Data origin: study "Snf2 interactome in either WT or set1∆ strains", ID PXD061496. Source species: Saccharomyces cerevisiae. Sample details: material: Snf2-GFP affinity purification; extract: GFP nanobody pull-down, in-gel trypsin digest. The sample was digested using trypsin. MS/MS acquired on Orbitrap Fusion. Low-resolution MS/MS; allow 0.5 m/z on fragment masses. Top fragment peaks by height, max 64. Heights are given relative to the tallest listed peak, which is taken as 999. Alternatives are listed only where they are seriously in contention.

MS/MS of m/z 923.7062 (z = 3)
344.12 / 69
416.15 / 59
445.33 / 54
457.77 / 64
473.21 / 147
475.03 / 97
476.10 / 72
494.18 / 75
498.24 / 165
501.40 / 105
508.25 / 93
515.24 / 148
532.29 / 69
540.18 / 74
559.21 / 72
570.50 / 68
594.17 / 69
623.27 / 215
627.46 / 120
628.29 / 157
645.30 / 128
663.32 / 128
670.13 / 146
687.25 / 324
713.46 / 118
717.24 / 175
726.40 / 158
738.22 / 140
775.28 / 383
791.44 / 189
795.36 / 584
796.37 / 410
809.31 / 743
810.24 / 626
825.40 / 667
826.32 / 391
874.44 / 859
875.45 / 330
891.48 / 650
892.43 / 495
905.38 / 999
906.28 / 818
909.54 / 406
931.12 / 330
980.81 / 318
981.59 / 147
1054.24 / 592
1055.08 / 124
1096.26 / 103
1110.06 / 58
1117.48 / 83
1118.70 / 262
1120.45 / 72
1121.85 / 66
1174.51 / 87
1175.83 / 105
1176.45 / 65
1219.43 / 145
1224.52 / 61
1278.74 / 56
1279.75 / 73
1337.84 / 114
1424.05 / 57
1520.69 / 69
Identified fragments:
y5(2+): 344.12
y7(2+): 445.33
y9(2+): 559.21
b7-H2O: 645.30
b7: 663.32
y5-NH3: 670.13
y5: 687.25
y13(2+): 775.28
y14(2+): 825.40
b9: 909.54
y16(2+): 931.12
y17(2+): 980.81
y18(2+): 1054.24
y9: 1117.48
y19(2+): 1118.70
b11: 1120.45
y20(2+): 1175.83
y21(2+): 1219.43
b23(2+): 1224.52
b15-NH3: 1520.69
Candidates: {"SSSASNEFVPNTSDNN(deam)NNSN(deam)NHNM(ox)R": "20%", "SSSASNEFVPNTSDNN(deam)N(deam)NSNNHNM(ox)R": "15%", "SSSASNEFVPNTSDN(deam)NNNSN(deam)NHNM(ox)R": "10%", "SSSASNEFVPNTSDNN(deam)NN(deam)SNNHNM(ox)R": "10%", "anything else": "45%"}
Localization is not certain.